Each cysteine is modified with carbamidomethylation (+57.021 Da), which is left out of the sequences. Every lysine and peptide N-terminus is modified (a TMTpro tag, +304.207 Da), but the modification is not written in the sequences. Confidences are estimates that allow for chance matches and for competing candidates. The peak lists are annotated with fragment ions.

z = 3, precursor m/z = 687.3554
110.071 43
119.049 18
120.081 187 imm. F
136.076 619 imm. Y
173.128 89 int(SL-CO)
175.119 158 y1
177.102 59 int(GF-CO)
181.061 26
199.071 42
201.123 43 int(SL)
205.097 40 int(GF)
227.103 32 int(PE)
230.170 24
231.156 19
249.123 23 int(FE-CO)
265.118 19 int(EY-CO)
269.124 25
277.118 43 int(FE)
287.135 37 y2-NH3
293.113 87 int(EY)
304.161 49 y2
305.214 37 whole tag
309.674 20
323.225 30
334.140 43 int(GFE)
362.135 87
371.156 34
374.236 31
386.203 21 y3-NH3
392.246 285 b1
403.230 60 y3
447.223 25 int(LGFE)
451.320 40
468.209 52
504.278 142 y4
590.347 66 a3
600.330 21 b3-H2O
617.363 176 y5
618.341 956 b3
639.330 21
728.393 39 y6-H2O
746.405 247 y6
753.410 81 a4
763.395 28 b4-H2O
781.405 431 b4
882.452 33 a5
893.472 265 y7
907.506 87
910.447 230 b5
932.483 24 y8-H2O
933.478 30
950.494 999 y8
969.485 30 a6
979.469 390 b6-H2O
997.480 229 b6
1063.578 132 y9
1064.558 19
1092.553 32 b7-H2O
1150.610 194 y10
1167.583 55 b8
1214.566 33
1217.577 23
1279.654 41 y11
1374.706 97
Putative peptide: SPEYESLGFELTVER, 99%
Mods: only the fixed ones | Bonds covered: 13 of 14 | From protein: Cytosolic purine 5'-nucleotidase (Nt5c2, D3ZMY7) | Organism: Rattus norvegicus | Measured neutral mass: 2059.044 Da

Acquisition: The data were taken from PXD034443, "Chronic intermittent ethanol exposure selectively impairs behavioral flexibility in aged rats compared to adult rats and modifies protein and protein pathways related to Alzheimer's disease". Source organism: Rattus norvegicus. Sample details: material: hippocampus; time: aged (70 weeks old at start); tmt mix: ethanol gavage and water gavage rats; fraction: 16. Proteins were cut into peptides with trypsin. For these measurements the instrument was Q Exactive HF.